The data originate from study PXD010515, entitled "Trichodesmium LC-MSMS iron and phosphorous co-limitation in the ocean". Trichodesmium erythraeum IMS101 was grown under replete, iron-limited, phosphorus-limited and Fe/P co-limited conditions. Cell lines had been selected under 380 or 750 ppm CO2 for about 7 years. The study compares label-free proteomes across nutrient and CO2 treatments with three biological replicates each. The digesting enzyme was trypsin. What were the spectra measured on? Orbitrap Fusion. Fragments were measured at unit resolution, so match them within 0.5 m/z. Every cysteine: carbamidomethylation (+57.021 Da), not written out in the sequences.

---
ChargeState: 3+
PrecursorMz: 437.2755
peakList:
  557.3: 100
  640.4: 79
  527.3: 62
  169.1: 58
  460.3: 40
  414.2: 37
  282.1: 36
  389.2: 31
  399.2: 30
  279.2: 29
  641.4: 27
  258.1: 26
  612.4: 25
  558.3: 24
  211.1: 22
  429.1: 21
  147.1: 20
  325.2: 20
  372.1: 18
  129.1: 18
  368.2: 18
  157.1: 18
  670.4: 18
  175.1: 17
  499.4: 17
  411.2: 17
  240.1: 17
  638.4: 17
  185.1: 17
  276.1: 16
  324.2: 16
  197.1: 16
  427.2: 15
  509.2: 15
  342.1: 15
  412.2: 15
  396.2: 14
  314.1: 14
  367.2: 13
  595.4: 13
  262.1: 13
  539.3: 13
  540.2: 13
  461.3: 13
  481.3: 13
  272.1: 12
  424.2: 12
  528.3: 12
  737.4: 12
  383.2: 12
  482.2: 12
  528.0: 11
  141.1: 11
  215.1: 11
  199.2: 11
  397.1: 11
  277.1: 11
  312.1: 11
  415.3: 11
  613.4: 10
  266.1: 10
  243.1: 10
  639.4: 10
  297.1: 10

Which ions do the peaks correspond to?
y1-H2O (129.1), y1 (147.1), b2-NH3 (169.1), y2-H2O (258.1), y2 (276.1), b3-NH3 (282.1), y3 (389.2), b4-H2O (396.2), b4 (414.2), b4 M+1 (415.3), y4 (460.3), b5 (527.3), y5-H2O (539.3), y5 (557.3), y5 M+1 (558.3), b6 (640.4), b6 M+1 (641.4), y6 (670.4)

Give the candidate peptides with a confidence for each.
- KGLDLLLPALEK (confident)